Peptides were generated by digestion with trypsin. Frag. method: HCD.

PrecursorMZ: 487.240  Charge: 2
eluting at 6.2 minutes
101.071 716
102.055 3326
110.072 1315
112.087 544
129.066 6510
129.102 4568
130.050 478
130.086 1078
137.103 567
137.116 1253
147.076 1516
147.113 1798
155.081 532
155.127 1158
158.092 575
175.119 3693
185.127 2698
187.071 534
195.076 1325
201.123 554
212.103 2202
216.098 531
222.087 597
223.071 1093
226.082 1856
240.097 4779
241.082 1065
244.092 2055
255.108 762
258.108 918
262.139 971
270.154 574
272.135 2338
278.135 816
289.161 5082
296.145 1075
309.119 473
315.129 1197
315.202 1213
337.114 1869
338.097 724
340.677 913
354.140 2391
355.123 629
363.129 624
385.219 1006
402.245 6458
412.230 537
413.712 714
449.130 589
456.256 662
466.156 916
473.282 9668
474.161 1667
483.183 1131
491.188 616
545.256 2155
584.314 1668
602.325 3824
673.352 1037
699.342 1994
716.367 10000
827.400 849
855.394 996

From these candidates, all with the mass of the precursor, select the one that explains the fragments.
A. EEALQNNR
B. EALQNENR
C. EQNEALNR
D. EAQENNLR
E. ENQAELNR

EQNEALNR, labeled C.

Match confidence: confident, 99%
Labelled peaks: 101.071 -> Q immonium; 102.055 -> a1; 112.087 -> R-17 immonium; 158.092 -> y1-17; 175.119 -> y1; 185.127 -> AL internal; 216.098 -> NE-28 internal; 226.082 -> NE-18 internal; 240.097 -> b2-18; 241.082 -> b2-17; 244.092 -> NE internal; 258.108 -> b2; 272.135 -> y2-17; 289.161 -> y2; 315.129 -> NEA internal; 354.140 -> b3-18; 355.123 -> b3-17; 385.219 -> y3-17; 402.245 -> y3; 413.712 -> y7-18^2; 456.256 -> y4-17; 473.282 -> y4; 483.183 -> b4-18; 584.314 -> y5-18; 602.325 -> y5; 699.342 -> y6-17; 716.367 -> y6; 827.400 -> y7-17